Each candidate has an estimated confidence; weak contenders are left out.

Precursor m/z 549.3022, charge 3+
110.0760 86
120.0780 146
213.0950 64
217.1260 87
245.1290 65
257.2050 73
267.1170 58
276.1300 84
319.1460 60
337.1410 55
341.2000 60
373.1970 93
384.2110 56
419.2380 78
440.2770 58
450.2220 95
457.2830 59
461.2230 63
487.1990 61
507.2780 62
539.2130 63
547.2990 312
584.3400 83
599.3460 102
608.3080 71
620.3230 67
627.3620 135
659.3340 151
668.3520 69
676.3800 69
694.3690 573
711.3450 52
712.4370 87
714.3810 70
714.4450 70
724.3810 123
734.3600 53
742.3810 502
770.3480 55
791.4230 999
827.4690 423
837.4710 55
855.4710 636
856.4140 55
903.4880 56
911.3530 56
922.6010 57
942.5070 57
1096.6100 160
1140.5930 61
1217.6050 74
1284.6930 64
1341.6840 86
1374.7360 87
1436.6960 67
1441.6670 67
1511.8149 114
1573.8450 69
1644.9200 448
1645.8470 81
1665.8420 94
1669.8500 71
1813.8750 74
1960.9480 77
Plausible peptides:
* DGVVRGASIPFQFRP	probable
Formula: C75H116N22O20
Monoisotopic mass: 1644.8736 Da
Precursor mass error: +6.8 ppm
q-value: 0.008
Taxon: Homo sapiens
Marked peaks: 245.1290 = internal PF | 419.2380 = y3 | 547.2990 = y4 | 694.3690 = y5 | 724.3810 = b8-H2O | 742.3810 = b8 | 791.4230 = y6 | 837.4710 = b9-H2O | 855.4710 = b9 | 1374.7360 = b13

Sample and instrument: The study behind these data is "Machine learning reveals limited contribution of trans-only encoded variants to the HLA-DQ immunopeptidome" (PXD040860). Sample origin: Homo sapiens. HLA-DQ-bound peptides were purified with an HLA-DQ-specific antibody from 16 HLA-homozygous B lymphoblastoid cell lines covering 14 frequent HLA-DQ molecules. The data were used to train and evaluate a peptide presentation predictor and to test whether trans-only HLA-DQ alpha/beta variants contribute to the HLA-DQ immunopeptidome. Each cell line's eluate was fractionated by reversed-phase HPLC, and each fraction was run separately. Recorded for this sample: run type: fraction series; strain: IHW09013; material: HLA-homozygous B lymphoblastoid cells; medium: RPMI with 15% fetal bovine serum and sodium pyruvate; extract: HLA-DQ-bound peptides (SPVL3 antibody affinity eluate); fraction: RP-HPLC fraction 23. No digest: the peptides were measured without adding a protease. The experiment used TripleTOF 5600 as its mass spectrometer.